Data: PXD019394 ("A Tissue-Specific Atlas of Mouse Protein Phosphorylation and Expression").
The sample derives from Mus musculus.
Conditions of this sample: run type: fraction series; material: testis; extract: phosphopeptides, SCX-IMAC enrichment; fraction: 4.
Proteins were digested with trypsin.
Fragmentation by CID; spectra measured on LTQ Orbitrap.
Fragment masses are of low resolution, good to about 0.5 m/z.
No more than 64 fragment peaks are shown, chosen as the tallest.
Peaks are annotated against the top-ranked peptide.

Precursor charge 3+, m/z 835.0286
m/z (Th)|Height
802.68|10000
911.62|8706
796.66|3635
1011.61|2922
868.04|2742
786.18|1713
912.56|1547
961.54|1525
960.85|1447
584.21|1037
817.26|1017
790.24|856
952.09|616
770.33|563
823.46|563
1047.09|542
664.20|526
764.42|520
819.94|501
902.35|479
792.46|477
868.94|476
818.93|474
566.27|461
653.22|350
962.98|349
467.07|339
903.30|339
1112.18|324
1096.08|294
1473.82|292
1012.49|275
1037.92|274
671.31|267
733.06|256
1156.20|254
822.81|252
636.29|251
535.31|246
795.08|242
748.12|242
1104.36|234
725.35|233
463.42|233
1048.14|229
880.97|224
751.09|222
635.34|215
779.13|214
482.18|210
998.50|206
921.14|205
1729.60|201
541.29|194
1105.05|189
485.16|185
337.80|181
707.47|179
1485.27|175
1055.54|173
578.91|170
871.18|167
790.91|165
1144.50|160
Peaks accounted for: [(725.35, "y7"), (535.31, "y10++ +EKS"), (868.04, "y16++"), (911.62, "y17++ +S"), (960.85, "y18++ +V"), (1011.61, "y19++ +T"), (1047.09, "y20++ +A"), (482.18, "b4"), (770.33, "y15-H3PO4++"), (818.93, "y16-H3PO4++"), (952.09, "y18-H2O++"), (485.16, "b5-H3PO4"), (566.27, "b5-NH3"), (584.21, "b6-H3PO4"), (664.20, "b6-H2O"), (671.31, "b7-H3PO4"), (880.97, "b16-H2O++"), (802.68, "precursor-H3PO4+++")]
Suggested sequence: S(ph)QDATVSPGS(ph)EQSEKSPGPIVSR
Match confidence: 75%
Alternatives: S(ph)QDATVSPGSEQSEKS(ph)PGPIVSR - 10%; S(ph)QDATVSPGSEQS(ph)EKSPGPIVSR - 5%
The site of the modification is ambiguous.
From protein: Zinc finger C3HC-type protein 1 (Zc3hc1, Q80YV2)
Species: Mus musculus